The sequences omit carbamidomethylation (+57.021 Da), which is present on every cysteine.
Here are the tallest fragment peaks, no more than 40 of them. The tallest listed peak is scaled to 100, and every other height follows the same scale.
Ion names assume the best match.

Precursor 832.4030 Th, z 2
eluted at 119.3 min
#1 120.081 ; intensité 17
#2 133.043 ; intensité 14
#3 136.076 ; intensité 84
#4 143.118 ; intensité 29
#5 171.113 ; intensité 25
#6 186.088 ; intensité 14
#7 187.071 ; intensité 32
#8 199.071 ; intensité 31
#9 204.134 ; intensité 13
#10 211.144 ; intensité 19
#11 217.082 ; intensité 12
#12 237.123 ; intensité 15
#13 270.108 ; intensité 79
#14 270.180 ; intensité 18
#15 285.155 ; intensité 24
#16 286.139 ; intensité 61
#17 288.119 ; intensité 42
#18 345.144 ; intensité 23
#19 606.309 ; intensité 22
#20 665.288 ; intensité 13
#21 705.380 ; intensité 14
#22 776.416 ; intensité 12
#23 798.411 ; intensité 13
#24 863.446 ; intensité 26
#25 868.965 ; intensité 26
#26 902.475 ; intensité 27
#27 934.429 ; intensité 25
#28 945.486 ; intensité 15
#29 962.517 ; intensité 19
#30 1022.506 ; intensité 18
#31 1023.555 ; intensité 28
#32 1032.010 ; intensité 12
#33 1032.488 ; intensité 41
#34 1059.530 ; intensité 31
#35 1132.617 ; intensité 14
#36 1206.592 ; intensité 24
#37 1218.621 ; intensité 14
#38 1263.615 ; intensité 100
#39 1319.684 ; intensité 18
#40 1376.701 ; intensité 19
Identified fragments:
mz,ion
345.144,y2
798.411,y6
945.486,y7
1059.530,y8
1206.592,y9
1263.615,y10
1376.701,y11
217.082,b2
288.119,b3
1022.506,b9
1218.621,b11
1319.684,b12
199.071,b2-H2O
270.108,b3-H2O
143.118,int(LG-CO)
171.113,int(LG)
120.081,imm. F
136.076,imm. Y
Ranked matches: {"DTALGFNFRPVTYY": "90%"}
Modified residues: none
Molecular formula: C79H110N18O22
Calculated mass: 1662.8042 Da
Precursor mass error: -7.7 ppm
Order taken from the database: D1-T2, P10-V11

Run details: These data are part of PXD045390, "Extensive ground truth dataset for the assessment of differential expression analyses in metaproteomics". For digestion, trypsin was used. Spectra from Orbitrap Exploris 480, fragmentation method HCD.